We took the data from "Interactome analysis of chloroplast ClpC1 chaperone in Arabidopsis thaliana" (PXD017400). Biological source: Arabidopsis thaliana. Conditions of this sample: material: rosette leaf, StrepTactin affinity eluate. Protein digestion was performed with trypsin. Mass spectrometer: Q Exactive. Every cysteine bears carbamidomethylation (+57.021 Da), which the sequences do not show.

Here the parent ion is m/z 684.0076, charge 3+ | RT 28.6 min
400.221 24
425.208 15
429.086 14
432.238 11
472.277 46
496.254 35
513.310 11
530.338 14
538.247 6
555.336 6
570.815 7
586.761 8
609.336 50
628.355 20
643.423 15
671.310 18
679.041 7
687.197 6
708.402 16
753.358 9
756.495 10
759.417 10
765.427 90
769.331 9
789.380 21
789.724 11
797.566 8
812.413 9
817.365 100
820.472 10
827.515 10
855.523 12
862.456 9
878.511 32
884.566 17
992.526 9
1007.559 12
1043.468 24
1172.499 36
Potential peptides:
- M[+15.9949]TNHGLFPEELGVLASYR, 90%
Molecular formula: C91H140N24O28S | Calculated monoisotopic mass: 2048.9990 Da | Mass error: +1.0 ppm | Observed mass: 2049.001 Da
Annotated peaks: 425.21 (y3 +SYR) | 496.25 (y4 +A) | 609.34 (y5 +L) | 708.40 (y6 +V) | 765.43 (y7 +G) | 878.51 (y8 +L) | 1007.56 (y9 +E) | 817.37 (b7) | 1043.47 (b9 +PE) | 1172.50 (b10 +E) | 586.76 (b10++)